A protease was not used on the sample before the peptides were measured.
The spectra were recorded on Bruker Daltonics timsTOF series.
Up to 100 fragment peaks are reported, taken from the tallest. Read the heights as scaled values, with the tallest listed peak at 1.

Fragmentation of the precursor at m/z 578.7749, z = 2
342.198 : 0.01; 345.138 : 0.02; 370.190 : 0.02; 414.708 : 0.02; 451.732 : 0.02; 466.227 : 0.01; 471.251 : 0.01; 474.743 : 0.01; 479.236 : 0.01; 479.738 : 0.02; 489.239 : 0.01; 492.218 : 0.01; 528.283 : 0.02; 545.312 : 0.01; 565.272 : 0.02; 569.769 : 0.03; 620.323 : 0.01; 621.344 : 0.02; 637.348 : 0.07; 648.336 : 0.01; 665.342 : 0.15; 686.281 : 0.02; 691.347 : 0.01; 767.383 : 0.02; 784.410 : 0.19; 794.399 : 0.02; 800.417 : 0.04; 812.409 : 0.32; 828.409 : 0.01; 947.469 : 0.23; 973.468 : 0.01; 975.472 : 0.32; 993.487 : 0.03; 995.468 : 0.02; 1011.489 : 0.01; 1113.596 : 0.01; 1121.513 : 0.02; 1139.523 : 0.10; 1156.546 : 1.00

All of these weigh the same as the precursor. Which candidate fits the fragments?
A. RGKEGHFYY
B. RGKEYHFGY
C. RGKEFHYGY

A
Matched b and y ions per candidate: 8 for A, 3 for B and 3 for C.

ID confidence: 0.99
What each peak is: 1156.546 (parent+) | 812.409 (b7+) | 975.472 (b8+) | 947.469 (a8+) | 784.410 (a7+) | 665.342 (b6+) | 637.348 (a6+) | 569.769 (parent-H2O++) | 345.138 (y2+) | 479.738 (b8-NH3++) | 528.283 (b5+) | 794.399 (b7-H2O+) | 686.281 (y5+) | 471.251 (b4+) | 492.218 (y3+) | 648.336 (b6-NH3+) | 479.236 (b8-H2O++)